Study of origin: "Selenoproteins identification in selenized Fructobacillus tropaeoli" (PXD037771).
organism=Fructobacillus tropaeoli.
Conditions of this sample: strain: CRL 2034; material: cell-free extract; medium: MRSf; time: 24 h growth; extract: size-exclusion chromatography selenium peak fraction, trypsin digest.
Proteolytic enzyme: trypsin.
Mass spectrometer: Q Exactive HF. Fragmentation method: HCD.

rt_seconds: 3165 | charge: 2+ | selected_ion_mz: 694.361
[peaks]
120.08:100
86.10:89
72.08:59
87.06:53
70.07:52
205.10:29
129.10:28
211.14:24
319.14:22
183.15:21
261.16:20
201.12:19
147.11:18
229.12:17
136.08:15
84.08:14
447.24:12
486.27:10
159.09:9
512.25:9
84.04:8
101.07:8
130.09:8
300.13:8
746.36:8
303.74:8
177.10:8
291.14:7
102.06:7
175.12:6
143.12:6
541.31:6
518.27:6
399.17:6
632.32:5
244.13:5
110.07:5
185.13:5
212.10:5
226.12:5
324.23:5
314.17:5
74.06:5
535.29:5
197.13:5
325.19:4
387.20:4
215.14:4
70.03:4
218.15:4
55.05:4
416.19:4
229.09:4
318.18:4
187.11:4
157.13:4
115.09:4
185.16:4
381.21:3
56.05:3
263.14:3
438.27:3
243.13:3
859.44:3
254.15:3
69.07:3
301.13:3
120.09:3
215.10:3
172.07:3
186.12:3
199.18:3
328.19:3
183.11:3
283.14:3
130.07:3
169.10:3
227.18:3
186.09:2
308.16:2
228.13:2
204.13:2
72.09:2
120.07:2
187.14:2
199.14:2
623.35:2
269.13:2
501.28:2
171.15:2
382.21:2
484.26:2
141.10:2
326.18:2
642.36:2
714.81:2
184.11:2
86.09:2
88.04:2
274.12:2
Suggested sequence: FGNPLINNAWNK (0.99)
Modifications: none | Formula: C64H94N18O17 | Intensity explained: 66% | Bond coverage: 10 of 11 | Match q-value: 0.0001 | Source protein: Glucose-6-phosphate 1-dehydrogenase (zwf, A0ABN9YYD4) | Location: 193-204 | Protein's organism: Fructobacillus tropaeoli | Precursor neutral mass: 1386.707 Da | Residues whose order the peaks leave open: F1-G2
Identified fragments: Imm-F at 120.08, Imm-L/I at 86.10, Imm-N at 87.06, Imm-P at 70.07, b2 at 205.10, y1-H2O at 129.10, internal PL at 211.14, b3 at 319.14, internal PL-CO at 183.15, y2 at 261.16, y1 at 147.11, Imm-K-NH3 at 84.08, y3 at 447.24, Imm-W at 159.09, b5-NH3 at 512.25, y1-NH3 at 130.09, internal NNA at 300.13, y6 at 746.36, a2 at 177.10, y4 at 518.27, b4-NH3 at 399.17, y5 at 632.32, y2-NH3 at 244.13, internal NP at 212.10, internal PLI at 324.23, y9++ at 535.29, internal NPL at 325.19, b4 at 416.19, internal NN at 229.09, internal NPLI at 438.27, y7 at 859.44, b3-H2O at 301.13, internal GN at 172.07, internal LI-CO at 199.18, internal LI at 227.18, internal NA at 186.09, internal IN at 228.13, internal PLINNA at 623.35, internal GNP at 269.13, internal GNPL at 382.21, b6 at 642.36, internal NP-CO at 184.11